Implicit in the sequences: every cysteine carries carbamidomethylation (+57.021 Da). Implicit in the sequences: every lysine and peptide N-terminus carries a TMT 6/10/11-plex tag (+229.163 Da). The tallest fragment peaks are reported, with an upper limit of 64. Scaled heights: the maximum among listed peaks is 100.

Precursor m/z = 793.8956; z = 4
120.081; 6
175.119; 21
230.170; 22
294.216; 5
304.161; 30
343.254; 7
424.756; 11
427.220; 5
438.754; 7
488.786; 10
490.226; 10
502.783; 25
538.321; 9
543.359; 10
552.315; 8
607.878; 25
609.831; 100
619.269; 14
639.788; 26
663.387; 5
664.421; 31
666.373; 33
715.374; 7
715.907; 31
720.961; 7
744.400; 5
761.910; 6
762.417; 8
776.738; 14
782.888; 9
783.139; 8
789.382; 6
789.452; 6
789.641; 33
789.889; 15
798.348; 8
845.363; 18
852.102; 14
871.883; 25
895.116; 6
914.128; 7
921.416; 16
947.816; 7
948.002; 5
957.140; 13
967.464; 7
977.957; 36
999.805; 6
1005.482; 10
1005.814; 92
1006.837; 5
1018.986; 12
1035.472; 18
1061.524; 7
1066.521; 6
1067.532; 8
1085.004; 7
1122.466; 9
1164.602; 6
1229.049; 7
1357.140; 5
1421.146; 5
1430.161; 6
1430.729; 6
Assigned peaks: 175.119 [y1]; 304.161 [y2]; 490.226 [y4]; 619.269 [y5]; 845.363 [y7]; 1122.466 [y9]; 639.788 [y10++]; 798.348 [y13++]; 871.883 [y14++]; 921.416 [y15++]; 977.957 [y16++]; 1035.472 [y17++]; 1085.004 [y18++]; 1229.049 [y20++]; 294.216 [b1++]; 438.754 [b3++]; 502.783 [b4++]; 552.315 [b5++]; 609.831 [b6++]; 666.373 [b7++]; 715.907 [b8++]; 948.002 [b12++]; 1164.602 [b15++]; 776.738 [b15+++]; 852.102 [b17+++]; 895.116 [b18+++]; 914.128 [b19+++]; 957.140 [b20+++]; 789.641 [parent-NH3++++]; 120.081 [F immonium]; 230.170 [tag ion]; 789.889 [parent-NH3++++ M+1]
Potential peptides:
1) KECQVDLVFTTDRYNPEEGEER | 99%
Molecular formula: C130[13C]8H216N34[15N]2O47S
Monoisotopic mass: 3171.5548 Da
Precursor mass error: -0.5 ppm
Cleavages seen: 17 of 21
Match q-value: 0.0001
Source protein: Retinoic acid receptor responder 1 (RARRES1, A0ABI7WX26)
Location: 231-252
Taxon: Felis catus
Neutral mass: 3171.553 Da
Residues whose order the peaks leave open: T10-D12, Y14-N15, P16-E17

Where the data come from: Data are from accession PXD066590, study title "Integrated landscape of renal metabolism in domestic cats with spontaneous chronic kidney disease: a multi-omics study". Sample from Felis catus. Conditions of this sample: material: kidney medulla. Proteins were subjected to digestion with trypsin. What were the spectra measured on? Orbitrap Fusion Lumos.